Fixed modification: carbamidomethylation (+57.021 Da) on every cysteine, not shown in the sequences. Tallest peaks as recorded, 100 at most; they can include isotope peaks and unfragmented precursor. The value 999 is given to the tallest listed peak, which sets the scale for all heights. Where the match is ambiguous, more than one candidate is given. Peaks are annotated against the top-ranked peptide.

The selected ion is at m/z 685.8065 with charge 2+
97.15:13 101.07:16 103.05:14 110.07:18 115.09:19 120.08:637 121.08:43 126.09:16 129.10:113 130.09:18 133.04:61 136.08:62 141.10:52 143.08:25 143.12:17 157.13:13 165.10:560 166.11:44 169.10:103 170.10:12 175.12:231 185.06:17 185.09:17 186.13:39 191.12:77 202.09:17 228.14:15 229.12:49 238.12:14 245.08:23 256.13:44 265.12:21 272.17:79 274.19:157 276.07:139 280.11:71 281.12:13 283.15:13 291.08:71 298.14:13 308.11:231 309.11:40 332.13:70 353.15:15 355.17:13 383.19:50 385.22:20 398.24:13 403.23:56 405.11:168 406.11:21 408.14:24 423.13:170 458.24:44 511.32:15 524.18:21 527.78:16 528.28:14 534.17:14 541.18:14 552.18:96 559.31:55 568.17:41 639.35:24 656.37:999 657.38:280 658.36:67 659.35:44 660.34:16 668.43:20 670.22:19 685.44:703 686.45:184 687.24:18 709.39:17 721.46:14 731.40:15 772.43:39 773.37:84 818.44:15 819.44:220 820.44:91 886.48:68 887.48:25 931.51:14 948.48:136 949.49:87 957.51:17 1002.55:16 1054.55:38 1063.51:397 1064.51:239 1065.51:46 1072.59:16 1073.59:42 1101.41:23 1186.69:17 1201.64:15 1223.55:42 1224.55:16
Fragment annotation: 120.08 immonium F | 121.08 immonium F M+1 | 133.04 immonium C(cam) | 136.08 immonium Y | 175.12 y1 | 229.12 VE internal | 245.08 DE internal | 274.19 y2 | 276.07 CD internal | 280.11 a2 | 281.12 a2 M+1 | 308.11 b2 | 309.11 b2 M+1 | 383.19 PGVE internal | 385.22 y3-H2O | 403.23 y3 | 405.11 CDE internal | 406.11 CDE internal M+1 | 408.14 DEY internal | 423.13 b3 | 524.18 a4 | 534.17 b4-H2O | 552.18 b4 | 568.17 CDEY internal | 639.35 y6-NH3 | 656.37 y6 | 657.38 y6 M+1 | 819.44 y7 | 820.44 y7 M+1 | 948.48 y8 | 949.49 y8 M+1 | 1063.51 y9 | 1064.51 y9 M+1 | 1065.51 y9 M+2 | 1223.55 y10 | 1224.55 y10 M+1
Top candidate: FCDEYPGVEVR (very strong, 99%)
Calculated mass: 1369.5973 Da | Error: +0.9 ppm | Intensity explained: 60% | Bonds covered: 8 of 10 | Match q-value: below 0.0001 | Protein: Transcriptional regulator, LysR family (Pden_4256, A1B9X6) | Residues: 114-124 | Residues whose order the peaks leave open: P6-V8

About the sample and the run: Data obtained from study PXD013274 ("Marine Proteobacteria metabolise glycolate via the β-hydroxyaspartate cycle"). The sample derives from Paracoccus denitrificans PD1222. The study asks how marine Proteobacteria assimilate glyoxylate derived from glycolate, and proposes the β-hydroxyaspartate cycle. The proteome of Paracoccus denitrificans grown on glycolate was compared with growth on succinate, with four replicate cultures per carbon source. Sample details: strain: PD1222; material: cells; time: mid-exponential phase; extract: SDS lysate, tryptic peptides (SP3). The proteins were cleaved with trypsin. The experiment used Q Exactive as its mass spectrometer.